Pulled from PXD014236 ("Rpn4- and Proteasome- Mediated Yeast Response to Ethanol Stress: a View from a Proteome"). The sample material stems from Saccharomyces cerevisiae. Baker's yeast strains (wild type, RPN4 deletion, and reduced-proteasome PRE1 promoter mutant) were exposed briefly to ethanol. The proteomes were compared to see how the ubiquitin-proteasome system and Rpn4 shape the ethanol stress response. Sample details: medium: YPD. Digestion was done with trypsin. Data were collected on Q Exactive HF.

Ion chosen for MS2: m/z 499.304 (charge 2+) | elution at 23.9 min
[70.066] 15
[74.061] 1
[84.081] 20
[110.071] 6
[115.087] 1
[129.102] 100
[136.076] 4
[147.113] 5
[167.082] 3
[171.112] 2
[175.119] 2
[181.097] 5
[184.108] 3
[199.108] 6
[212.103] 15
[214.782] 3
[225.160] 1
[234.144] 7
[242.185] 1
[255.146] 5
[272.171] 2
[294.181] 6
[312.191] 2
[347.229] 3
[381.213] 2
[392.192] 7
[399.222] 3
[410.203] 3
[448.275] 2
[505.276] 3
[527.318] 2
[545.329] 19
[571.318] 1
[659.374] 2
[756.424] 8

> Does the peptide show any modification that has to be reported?
No modifications to list.

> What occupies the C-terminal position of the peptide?
Lysine, written K.

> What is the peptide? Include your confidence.
  IKPNPTISK, confident, 99%

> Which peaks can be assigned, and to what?
129.10 is y(1)-H2O; 84.08 is K-NH3 immonium; 545.33 is y(5); 70.07 is P immonium; 756.42 is y(7); 234.14 is y(2); 294.18 is int PTI-H2O; 147.11 is y(1); 410.20 is int PNPT; 347.23 is y(3); 399.22 is int PTIS; 312.19 is int PTI; 448.28 is y(4); 527.32 is y(5)-H2O; 659.37 is y(6); 242.19 is b(2); 225.16 is b(2)-NH3; 74.06 is T immonium

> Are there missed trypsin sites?
Count: 0.

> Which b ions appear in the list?
b2.